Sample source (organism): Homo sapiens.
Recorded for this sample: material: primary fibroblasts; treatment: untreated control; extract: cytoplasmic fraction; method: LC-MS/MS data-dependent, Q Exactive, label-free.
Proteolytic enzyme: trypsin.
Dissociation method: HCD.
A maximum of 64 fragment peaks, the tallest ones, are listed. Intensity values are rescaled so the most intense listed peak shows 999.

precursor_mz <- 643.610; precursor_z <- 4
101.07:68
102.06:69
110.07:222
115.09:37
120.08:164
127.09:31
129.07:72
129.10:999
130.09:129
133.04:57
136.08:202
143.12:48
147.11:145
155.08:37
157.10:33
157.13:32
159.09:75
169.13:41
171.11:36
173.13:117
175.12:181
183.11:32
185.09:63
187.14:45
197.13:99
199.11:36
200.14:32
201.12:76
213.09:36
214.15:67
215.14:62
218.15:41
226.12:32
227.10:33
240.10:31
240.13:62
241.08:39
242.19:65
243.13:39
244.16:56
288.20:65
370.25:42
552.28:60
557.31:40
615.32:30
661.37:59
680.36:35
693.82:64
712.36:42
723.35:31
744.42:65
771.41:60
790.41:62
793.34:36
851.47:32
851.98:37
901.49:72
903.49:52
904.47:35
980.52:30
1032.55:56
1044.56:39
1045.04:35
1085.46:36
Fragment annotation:
y1 +K: 147.11
y5: 661.37
y6 +E: 790.41
y7 +L: 903.49
y8 +E: 1032.55
y11(2+) +AQK: 680.36
y12(2+) +K: 744.42
y14(2+) +TI: 851.47
y17(2+) +EEQ: 1044.56
b2 +LK: 242.19
b3 +Q: 370.25
y1-18: 129.10
y1-17: 130.09
imm. Q: 101.07
imm. E: 102.06
Match: LKQIEEQTIKAQKELEEQTRK with an M+1 precursor [90%]
Formula: C110H192N32O38
Calculated monoisotopic mass: 2569.4075 Da
From protein: Radixin (RDX, P35241)
Taxon: Homo sapiens
Precursor neutral mass: 2570.411 Da (M+1 peak)